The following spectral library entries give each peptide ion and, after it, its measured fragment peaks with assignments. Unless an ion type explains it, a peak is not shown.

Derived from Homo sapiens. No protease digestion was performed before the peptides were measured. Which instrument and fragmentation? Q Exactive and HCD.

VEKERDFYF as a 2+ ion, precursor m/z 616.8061
(120.081,100) F immonium; (136.076,51) Y immonium; (166.086,47) y(1); (201.124,55) a(2); (229.118,45) b(2)
(502.745,41) y(7)^2+; (534.263,32) b(8)^2+; (904.453,29) b(7); (1004.483,54) y(7); (1067.515,26) b(8)
Est. probability: 0.90